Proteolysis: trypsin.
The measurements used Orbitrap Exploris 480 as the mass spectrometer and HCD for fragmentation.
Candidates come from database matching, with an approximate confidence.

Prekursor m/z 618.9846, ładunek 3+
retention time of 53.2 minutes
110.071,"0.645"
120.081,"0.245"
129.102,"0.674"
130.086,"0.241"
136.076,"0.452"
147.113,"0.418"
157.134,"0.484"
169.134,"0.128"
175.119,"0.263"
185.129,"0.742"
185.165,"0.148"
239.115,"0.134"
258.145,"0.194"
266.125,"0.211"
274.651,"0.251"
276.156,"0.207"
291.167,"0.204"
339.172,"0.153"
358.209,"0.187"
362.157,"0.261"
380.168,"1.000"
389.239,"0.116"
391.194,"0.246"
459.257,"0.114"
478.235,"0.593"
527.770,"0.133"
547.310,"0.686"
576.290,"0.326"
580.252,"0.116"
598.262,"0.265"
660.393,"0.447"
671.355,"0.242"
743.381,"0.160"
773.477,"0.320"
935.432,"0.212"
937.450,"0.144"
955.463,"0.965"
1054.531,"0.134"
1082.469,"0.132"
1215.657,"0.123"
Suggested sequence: HQNPVTGSGGM[+15.9949]LIGTIEK - near certain
Modifications: oxidation on M11
Formula: C78H131N23O27S
Monoisotopic mass: 1853.9305 Da
Share of listed intensity explained: 51%
Backbone bonds with an ion: 12 of 17
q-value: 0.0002
Observed mass: 1853.932 Da
Identified fragments:
110.071,"0.645" = imm(H)
120.081,"0.245" = n/a
129.102,"0.674" = y1-H2O
130.086,"0.241" = y1-NH3
136.076,"0.452" = n/a
147.113,"0.418" = y1
157.134,"0.484" = n/a
169.134,"0.128" = n/a
175.119,"0.263" = n/a
185.129,"0.742" = n/a
185.165,"0.148" = n/a
239.115,"0.134" = b4++
258.145,"0.194" = y2-H2O
266.125,"0.211" = b2
274.651,"0.251" = n/a
276.156,"0.207" = y2
291.167,"0.204" = n/a
339.172,"0.153" = b6++
358.209,"0.187" = n/a
362.157,"0.261" = b3-H2O
380.168,"1.000" = b3
389.239,"0.116" = y3
391.194,"0.246" = n/a
459.257,"0.114" = n/a
478.235,"0.593" = n/a
527.770,"0.133" = n/a
547.310,"0.686" = y5
576.290,"0.326" = b5
580.252,"0.116" = n/a
598.262,"0.265" = n/a
660.393,"0.447" = y6
671.355,"0.242" = n/a
743.381,"0.160" = n/a
773.477,"0.320" = y7
935.432,"0.212" = b10
937.450,"0.144" = n/a
955.463,"0.965" = n/a
1054.531,"0.134" = n/a
1082.469,"0.132" = b11
1215.657,"0.123" = y13-CH4SO